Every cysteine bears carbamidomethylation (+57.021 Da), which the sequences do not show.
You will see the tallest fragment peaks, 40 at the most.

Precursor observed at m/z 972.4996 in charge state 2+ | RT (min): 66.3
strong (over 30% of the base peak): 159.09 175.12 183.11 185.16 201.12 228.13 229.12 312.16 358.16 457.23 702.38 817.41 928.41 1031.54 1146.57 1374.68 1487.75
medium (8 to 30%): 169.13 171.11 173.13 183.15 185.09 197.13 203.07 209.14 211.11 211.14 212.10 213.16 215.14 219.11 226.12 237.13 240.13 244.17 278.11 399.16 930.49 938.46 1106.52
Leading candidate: DIEVIDLDTIDVSNLNR
Confidence: confident, 99%
Runners-up: none
Molecular formula: C82H138N22O32
Calculated monoisotopic mass: 1942.9848 Da
Precursor mass error: -0.1 ppm
Cleavages seen: 10 of 16
Stretches of unproven order: D1-I2, D6-L7, V12-N16
Matched peaks: 175.12: y1; 702.38: y6; 817.41: y7; 930.49: y8; 1031.54: y9; 1146.57: y10; 1374.68: y12; 1487.75: y13; 229.12: b2; 358.16: b3; 457.23: b4; 211.11: b2-H2O; 201.12: a2; 185.16: int VI-CO; 197.13: int TI-H2O; 213.16: int VI; 215.14: int TI; 228.13: int NL

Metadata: Coral skeleton with tissue was lysed in 5% SDS by brushing and tip sonication, then reduced (DTT), alkylated (CAA) and trypsin-digested on micro S-traps; label-free bottom-up LC-MS/MS on an Orbitrap Fusion Lumos. Recorded for this sample: organism: Meandrina meandrites; material: coral nubbin (tissue with skeleton). Digestion was done with trypsin. MS instrument: Orbitrap Fusion Lumos.